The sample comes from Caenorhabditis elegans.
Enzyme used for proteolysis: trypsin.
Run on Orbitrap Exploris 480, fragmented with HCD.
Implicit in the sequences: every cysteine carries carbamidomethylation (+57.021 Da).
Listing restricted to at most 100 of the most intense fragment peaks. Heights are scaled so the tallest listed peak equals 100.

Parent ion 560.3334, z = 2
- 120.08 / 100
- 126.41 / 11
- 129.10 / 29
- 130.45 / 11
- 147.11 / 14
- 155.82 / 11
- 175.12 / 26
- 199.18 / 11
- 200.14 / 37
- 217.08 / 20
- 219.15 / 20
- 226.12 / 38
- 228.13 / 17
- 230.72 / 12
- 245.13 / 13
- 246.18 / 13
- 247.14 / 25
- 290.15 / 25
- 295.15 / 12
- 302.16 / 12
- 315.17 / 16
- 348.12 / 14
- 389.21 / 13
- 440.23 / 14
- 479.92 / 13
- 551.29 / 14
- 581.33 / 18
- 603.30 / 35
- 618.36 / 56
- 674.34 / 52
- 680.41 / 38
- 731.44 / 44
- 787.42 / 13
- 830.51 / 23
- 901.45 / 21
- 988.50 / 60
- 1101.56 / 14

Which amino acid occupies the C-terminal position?
Lysine, symbol K.

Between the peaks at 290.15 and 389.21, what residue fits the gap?
The spacing of 99.06 matches valine (V), whose residue mass is 99.07.

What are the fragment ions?
120.08 (immonium F); 129.10 (y1-H2O); 147.11 (y1); 246.18 (y2); 290.15 (b3); 389.21 (b4); 618.36 (y5); 731.44 (y6); 830.51 (y7)

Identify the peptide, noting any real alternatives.
  AAFVLPQFVK | 0.99